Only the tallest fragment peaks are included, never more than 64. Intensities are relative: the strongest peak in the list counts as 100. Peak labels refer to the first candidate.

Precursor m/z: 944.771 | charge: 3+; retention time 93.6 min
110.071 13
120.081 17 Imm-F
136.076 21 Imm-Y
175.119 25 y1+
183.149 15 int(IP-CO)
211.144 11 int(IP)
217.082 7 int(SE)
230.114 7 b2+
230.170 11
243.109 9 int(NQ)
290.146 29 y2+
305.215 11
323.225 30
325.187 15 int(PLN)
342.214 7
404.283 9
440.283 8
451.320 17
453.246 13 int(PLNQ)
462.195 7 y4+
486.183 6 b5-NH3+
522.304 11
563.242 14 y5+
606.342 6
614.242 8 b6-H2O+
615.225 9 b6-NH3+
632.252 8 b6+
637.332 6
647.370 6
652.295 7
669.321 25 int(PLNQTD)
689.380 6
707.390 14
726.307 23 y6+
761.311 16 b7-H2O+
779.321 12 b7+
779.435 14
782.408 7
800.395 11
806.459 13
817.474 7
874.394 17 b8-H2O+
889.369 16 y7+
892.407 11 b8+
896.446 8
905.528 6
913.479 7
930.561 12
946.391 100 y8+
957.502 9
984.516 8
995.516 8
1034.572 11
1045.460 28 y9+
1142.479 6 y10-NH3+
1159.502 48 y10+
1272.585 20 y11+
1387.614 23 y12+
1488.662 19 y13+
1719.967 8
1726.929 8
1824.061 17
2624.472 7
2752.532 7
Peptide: QTSEGEFIPLNQTDINVGYYTGDDR, probability 0.99
Modified residues: none | Molecular formula: C122H182N32O46 | Theoretical neutral mass: 2831.2886 Da | Cleavages seen: 16 of 24 | Precursor neutral mass: 2831.291 Da

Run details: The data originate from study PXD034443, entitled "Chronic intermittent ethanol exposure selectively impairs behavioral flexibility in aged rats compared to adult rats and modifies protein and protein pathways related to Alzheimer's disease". Source species: Rattus norvegicus. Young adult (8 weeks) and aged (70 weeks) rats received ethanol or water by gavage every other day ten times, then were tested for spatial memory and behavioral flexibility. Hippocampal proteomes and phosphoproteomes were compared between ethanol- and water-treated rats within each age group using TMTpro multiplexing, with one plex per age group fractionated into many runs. Enzyme: trypsin. The instrument in this experiment was Q Exactive HF.